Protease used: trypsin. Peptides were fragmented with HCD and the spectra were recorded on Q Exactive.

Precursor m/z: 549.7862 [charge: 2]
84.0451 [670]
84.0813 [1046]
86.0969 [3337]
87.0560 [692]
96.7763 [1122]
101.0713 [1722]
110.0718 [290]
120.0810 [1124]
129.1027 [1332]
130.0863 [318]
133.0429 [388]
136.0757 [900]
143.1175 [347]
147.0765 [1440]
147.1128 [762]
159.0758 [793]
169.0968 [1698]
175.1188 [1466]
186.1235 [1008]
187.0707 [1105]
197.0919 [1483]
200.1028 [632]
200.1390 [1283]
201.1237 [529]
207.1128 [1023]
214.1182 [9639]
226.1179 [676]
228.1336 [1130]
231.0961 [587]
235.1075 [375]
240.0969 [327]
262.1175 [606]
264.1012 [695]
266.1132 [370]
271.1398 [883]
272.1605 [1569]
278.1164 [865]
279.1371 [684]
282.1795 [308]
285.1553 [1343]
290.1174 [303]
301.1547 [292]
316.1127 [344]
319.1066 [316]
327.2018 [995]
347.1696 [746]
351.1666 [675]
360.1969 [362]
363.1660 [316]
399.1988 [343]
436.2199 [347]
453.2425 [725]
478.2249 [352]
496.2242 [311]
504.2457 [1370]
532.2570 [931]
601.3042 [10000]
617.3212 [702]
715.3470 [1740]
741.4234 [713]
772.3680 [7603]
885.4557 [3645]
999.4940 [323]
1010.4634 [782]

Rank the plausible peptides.
VNIGNPGSGQR
Match confidence: 0.99

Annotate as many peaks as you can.
84.0451 is Q-NH3 immonium, 86.0969 is L/I immonium, 87.0560 is N immonium, 101.0713 is Q immonium, 175.1188 is y(1), 186.1235 is a(2), 197.0919 is b(2)-NH3, 200.1390 is internal NI-CO, 214.1182 is b(2), 228.1336 is internal NI, 285.1553 is internal NIG, 301.1547 is y(6)^2, 327.2018 is b(3), 360.1969 is y(3), 399.1988 is internal NIGN, 601.3042 is y(6), 715.3470 is y(7), 772.3680 is y(8), 885.4557 is y(9), 999.4940 is y(10)

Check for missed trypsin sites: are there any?
It has none.

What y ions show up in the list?
y1, y3, y6, y7, y8, y9 and y10.

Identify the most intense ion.
The peak at m/z 601.3042 is y(6): the last 6 residues (PGSGQR), charge 1+.

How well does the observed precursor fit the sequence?
Since the calculated m/z is 549.7862, the error works out to +0.1 ppm.